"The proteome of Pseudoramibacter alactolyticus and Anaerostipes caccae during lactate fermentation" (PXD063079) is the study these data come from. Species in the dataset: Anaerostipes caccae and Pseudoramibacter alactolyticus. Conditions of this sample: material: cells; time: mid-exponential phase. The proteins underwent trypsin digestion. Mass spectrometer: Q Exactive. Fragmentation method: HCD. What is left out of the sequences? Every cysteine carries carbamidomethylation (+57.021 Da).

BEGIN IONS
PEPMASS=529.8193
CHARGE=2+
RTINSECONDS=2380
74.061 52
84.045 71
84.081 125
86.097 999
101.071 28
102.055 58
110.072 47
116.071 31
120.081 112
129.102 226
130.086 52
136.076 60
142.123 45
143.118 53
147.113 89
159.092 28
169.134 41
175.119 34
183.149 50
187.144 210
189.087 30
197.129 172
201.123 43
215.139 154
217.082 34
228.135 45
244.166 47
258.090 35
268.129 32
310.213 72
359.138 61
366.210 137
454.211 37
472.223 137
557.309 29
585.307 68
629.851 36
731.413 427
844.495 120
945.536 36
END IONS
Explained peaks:
74.061	imm(T)
84.081	imm(K-NH3)
86.097	imm(L/I)
129.102	y1-H2O
130.086	y1-NH3
147.113	y1
187.144	a2
197.129	b2-H2O
215.139	b2
258.090	internal PC
310.213	b3-H2O
359.138	internal PCT
366.210	y6(2+)
472.223	internal TLPC
557.309	a5
585.307	b5
731.413	y6
844.495	y7
945.536	y8
Candidate: LTLPCTLIK
Match confidence: 0.99
PTMs: only the fixed ones | Elemental formula: C48H87N11O13S | Matched intensity: 77% | Backbone bonds with an ion: 5 of 8 | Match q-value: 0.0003 | Protein match: Transcriptional regulator, LacI family (ANACAC_01004, B0MBI3) | Residues: 318-326 | Taxon: Anaerostipes caccae | Measured neutral mass: 1057.624 Da